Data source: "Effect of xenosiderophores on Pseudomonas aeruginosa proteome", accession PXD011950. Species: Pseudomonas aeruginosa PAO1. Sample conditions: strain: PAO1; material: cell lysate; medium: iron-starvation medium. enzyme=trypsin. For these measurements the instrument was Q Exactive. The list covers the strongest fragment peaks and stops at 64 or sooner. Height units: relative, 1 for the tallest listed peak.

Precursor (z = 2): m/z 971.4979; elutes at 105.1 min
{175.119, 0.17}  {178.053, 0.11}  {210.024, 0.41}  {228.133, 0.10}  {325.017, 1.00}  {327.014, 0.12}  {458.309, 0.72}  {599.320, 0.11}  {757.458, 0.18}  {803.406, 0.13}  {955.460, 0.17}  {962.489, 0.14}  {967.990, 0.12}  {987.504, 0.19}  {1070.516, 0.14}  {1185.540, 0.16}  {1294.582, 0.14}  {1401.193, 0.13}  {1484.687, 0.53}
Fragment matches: 458.309 -> y4, 1484.687 -> b14, 987.504 -> y9, 757.458 -> y7, 175.119 -> y1, 1185.540 -> b11, 1070.516 -> b10, 962.489 -> parent-H2O^2, 599.320 -> b5
Rank 1: IERAEAVADDDALDGLIR (prob. 90%)
Mods: none
Calculated mass: 1940.9803 Da
Precursor error: +0.5 ppm
Intensity explained: 49%
Bond coverage: 6 of 17
Protein's organism: Pseudomonas aeruginosa
Precursor neutral mass: 1940.981 Da